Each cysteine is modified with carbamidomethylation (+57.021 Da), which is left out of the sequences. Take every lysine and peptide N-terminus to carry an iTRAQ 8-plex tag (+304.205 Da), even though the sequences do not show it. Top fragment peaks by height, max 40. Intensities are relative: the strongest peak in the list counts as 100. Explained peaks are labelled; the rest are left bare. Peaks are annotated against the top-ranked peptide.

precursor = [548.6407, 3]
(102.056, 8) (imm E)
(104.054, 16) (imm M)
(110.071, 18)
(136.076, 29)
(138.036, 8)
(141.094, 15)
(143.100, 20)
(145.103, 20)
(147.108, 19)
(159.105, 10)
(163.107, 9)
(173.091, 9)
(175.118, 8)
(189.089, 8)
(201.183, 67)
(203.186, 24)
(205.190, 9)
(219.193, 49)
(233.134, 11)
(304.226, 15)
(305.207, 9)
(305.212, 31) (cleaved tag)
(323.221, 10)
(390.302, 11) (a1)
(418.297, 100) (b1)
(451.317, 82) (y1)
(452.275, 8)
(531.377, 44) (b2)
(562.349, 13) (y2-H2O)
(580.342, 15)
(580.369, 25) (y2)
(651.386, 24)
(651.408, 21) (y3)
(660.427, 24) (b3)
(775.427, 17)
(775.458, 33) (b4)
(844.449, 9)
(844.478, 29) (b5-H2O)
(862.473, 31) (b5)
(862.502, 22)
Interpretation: LLEDSMAEK (almost certain, 99%)
PTMs: only the fixed ones
Calculated monoisotopic mass: 1642.9061 Da
Precursor mass error: -3.6 ppm
Bond coverage: 8 of 8
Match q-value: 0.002
Precursor neutral mass: 1642.900 Da

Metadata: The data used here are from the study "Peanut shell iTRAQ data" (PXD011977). Derived from Arachis hypogaea. The sample: run type: fraction series; material: shell; extract: high-pH reversed-phase peptide fraction; itraq channels: mixed treatment conditions. Digestion enzyme: trypsin. Instrument for these spectra: TripleTOF 5600.